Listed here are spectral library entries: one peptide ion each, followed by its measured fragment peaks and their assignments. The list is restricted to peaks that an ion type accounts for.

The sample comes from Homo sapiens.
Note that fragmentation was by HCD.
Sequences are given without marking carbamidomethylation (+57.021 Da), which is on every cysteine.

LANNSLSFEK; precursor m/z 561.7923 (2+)
157.133=100.0 "a2",185.128=67.2 "b2",129.102=55.6 "y1-H2O",824.406=47.9 "y7"
510.255=43.7 "y4",938.457=34.4 "y8",147.112=31.7 "y1",710.370=26.9 "y6"
1009.496=25.4 "y9",423.223=19.7 "y3",120.081=17.7 "imm F",623.341=16.9 "y5"
130.086=16.4 "y1-NH3",258.144=13.7 "y2-H2O",201.123=13.5 "int(SL)",276.155=12.2 "y2"
186.087=10.7 "int(AN)",229.093=10.2 "int(NN)",693.344=10.2 "y6-NH3",102.055=9.5 "imm E"
992.463=8.7 "y9-NH3",173.128=7.8 "int(SL-CO)",235.108=5.8 "int(SF)",183.112=5.7 "int(SL-H2O)"
315.168=5.5 "int(NSL)",316.125=5.2 "int(NNS)",207.113=5.0 "int(SF-CO)",298.115=4.7 "int(NNS-H2O)"
Match confidence: 0.99